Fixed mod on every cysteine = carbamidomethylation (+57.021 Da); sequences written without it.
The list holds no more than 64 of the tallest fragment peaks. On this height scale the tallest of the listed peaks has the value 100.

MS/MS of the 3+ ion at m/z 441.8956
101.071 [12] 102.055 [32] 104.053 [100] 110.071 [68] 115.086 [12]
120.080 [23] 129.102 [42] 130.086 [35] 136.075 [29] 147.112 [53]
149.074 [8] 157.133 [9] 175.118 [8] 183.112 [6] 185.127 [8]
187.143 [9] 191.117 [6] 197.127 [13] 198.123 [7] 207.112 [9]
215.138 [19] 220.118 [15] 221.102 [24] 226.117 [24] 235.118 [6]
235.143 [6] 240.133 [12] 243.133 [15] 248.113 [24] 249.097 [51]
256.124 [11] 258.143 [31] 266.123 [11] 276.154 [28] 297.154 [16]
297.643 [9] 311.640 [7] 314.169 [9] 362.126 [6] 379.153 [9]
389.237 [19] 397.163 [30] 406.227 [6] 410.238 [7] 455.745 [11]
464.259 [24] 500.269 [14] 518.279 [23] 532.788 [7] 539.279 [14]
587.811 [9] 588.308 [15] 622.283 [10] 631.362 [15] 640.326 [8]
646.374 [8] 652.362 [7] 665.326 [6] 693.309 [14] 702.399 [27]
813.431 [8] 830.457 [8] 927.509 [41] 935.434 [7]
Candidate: MQHPQALEIEK [99%]
Mods: none
Molecular formula: C57H94N16O18S
Mass error: -0.2 ppm
Backbone bonds with an ion: 9 of 10
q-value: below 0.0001
Protein: Envoplakin-like (LOC115575925, A0A671U1W8)
Position in protein: 130-140
Organism: Sparus aurata
Order not fixed by the main ion series: M1-Q2
Peak labels:
ion	m/z
immonium M	104.053
immonium H	110.071
y1	147.112
y1-H2O	129.102
y8	927.509
y1-NH3	130.086
immonium E	102.055
y2-H2O	258.143
b3	397.163
y2	276.154
y6	702.399
y8++	464.259
int(PQ)	226.117
y4	518.279
y3	389.237
int(LE-CO)	215.138
int(PQA)	297.154
y5	631.362
int(LE)	243.133
y10-NH3++	588.308
int(PQALE)	539.279
b6	693.309
y4-H2O	500.269
immonium Q	101.071
y8-NH3++	455.745
int(QH)	266.123
b3-H2O	379.153
int(AL-CO)	157.133
int(ALE)	314.169
y10-H2O++	587.811
int(AL)	185.127
y7-NH3	813.431
y7	830.457
int(PQ-CO)	198.123
int(PQALEI)	652.362
b8	935.434
b5++	311.640
y9++	532.788
int(PQAL)	410.238
int(HP)	235.118

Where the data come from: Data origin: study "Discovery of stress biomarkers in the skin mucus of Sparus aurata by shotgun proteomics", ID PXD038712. Biological source: Sparus aurata. The sample: material: skin mucus; treatment: hypoxia. Protein cleavage by trypsin. Spectrometer: Q Exactive.